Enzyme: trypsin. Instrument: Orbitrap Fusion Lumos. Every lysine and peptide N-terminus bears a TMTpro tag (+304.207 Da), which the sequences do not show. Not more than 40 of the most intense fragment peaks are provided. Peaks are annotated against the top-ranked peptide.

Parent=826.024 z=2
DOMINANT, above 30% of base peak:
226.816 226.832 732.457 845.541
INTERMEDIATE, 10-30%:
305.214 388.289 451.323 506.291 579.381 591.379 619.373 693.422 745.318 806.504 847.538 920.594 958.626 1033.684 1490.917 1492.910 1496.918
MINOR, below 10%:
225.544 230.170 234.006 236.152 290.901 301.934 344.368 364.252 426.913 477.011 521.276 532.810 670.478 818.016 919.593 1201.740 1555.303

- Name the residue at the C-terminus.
  That is lysine (K).

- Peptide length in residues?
  Length: 10 residues.

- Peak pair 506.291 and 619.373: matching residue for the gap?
  The observed gap, 113.082, agrees with the residue mass of leucine or isoleucine (L/I), 113.084.

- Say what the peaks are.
  cleaved tag 305.214
a1 364.252
y1 451.323
b2 506.291
y3 579.381
a3 591.379
b3 619.373
y4 693.422
b4 732.457
y5 806.504
b5 845.541
y6 919.593
b6 958.626

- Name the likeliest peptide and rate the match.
  SNILIINGAK, probability 0.99